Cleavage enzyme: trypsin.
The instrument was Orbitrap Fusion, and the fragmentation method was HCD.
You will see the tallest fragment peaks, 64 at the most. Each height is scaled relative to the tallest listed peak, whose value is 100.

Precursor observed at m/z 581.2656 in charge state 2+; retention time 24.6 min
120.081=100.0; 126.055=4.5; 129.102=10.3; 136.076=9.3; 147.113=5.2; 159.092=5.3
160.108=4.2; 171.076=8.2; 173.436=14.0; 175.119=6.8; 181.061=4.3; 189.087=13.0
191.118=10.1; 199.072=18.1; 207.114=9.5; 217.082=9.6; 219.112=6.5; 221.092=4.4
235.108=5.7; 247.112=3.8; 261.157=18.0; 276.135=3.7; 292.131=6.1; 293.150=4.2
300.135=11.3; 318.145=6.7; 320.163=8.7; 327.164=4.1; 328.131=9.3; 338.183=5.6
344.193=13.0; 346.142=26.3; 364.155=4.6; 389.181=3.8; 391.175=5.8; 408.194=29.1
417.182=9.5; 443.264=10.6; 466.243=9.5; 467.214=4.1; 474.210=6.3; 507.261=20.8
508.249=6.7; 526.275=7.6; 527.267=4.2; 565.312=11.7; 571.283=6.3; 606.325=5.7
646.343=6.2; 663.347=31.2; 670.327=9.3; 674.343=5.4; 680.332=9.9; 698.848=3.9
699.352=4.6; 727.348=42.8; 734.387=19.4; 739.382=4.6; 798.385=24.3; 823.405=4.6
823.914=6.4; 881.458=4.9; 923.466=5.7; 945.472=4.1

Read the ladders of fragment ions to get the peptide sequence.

At charge 2+, a precursor m/z of 581.2656 gives a neutral mass of 1160.517 Da.

For the y series, read from the C-terminus and start from water plus a proton (19.018):
y1 147.113: +128.095 = K
y2 261.157: +114.044 = N
y3 408.194: +147.037 = M(+15.99)
y4 507.261: +99.067 = V
y5 670.327: +163.066 = Y
y6 727.348: +57.021 = G
y7 798.385: +71.037 = A
From the final y ion to the full peptide (MH+): 363.14 = a stretch that the mass alone does not identify

From the N-terminus, the b series, with one proton (1.007) as its origin:
b2 217.082: +216.075 = a gap that fits D + T, or E + S (order open)
b3 364.155: +147.073 = F

So far the sequence reads [gap 216.075]FAGYVM[+15.9949]NK, with masses in place of the unread parts.

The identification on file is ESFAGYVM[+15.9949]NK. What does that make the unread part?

- ES: calculated 216.075, observed 216.075
Its calculated mass is 1160.517 Da, and the precursor gives 1160.517.

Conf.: confident
Labelled peaks: [(120.08, "immonium F"), (129.10, "y1-H2O"), (136.08, "immonium Y"), (147.11, "y1"), (189.09, "a2"), (191.12, "FA-CO internal"), (199.07, "b2-H2O"), (207.11, "SF-CO internal"), (217.08, "b2"), (219.11, "FA internal"), (221.09, "GY internal"), (235.11, "SF internal"), (247.11, "VM[+15.9949] internal"), (261.16, "y2"), (276.14, "FAG internal"), (292.13, "AGY internal"), (320.16, "GYV internal"), (344.19, "y3-CH4SO"), (346.14, "b3-H2O"), (364.16, "b3"), (408.19, "y3"), (417.18, "b4-H2O"), (443.26, "y4-CH4SO"), (507.26, "y4"), (606.33, "y5-CH4SO"), (663.35, "y6-CH4SO"), (670.33, "y5"), (727.35, "y6"), (734.39, "y7-CH4SO"), (798.39, "y7"), (881.46, "y8-CH4SO")]